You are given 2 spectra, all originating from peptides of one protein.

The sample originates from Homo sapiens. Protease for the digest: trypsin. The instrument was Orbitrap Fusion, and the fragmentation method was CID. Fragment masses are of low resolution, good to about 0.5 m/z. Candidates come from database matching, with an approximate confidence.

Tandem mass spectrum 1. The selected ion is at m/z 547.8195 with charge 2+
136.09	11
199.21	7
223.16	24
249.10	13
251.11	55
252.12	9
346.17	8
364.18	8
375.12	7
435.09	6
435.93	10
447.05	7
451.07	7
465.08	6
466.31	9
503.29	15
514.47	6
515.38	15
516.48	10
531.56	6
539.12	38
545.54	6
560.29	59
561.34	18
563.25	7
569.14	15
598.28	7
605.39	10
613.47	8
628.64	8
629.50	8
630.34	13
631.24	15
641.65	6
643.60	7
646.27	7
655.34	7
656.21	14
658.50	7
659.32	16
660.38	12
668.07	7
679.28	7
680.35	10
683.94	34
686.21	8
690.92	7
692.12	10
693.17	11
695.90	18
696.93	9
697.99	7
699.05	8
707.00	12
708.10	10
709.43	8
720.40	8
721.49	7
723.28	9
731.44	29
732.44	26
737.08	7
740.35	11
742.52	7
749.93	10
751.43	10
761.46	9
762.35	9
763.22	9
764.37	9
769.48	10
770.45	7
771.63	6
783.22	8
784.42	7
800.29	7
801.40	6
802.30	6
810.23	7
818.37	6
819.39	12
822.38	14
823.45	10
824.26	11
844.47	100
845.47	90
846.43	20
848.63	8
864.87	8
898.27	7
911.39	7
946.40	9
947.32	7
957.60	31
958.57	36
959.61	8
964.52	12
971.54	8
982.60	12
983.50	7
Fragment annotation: 515.38 y4, 630.34 y5 +D, 731.44 y6 +T, 844.47 y7 +L, 957.60 y8 +L, 251.11 b2 +HL, 364.18 b3 +L, 346.17 b3-H2O, 223.16 a2, 539.12 precursor-H2O++
Shortlist: {"HLLTDVLQR": 0.99}

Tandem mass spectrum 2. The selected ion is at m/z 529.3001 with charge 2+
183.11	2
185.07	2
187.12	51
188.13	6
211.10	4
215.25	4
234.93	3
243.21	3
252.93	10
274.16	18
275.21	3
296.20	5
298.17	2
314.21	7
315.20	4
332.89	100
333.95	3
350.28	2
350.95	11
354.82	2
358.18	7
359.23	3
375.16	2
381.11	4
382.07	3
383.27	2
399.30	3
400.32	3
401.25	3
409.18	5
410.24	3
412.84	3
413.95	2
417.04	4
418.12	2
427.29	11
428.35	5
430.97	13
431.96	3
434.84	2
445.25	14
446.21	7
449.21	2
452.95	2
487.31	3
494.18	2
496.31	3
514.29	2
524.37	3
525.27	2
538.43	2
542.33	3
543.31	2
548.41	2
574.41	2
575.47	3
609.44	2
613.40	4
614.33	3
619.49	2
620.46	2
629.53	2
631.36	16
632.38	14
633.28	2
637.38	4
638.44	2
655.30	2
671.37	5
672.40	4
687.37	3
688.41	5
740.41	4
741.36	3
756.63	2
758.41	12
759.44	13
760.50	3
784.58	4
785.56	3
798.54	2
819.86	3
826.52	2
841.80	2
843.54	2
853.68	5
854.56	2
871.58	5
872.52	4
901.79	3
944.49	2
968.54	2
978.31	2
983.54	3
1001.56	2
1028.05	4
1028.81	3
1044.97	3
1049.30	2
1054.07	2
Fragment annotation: 187.12 y2 +PA, 274.16 y3 +S, 631.36 y6 +PLF, 243.21 b2 +EL, 314.21 b3 +A, 427.29 b4 +L, 524.37 b5 +P, 637.38 b6 +L, 784.58 b7 +F, 871.58 b8 +S, 968.54 b9 +P, 613.40 y6-H2O, 296.20 b3-H2O, 409.18 b4-H2O, 619.49 b6-H2O, 215.25 a2, 399.30 a4, 843.54 a8, 638.44 b6 isotope, 785.56 b7 isotope
Shortlist: {"ELALPLFSPA": 0.99}

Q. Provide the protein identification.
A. Transcription initiation factor TFIID subunit 3 (TAF3, Q5VWG9).

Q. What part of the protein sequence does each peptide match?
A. HLLTDVLQR (32-40), ELALPLFSPA (660-669).

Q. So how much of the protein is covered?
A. 19 of its 929 residues (2%).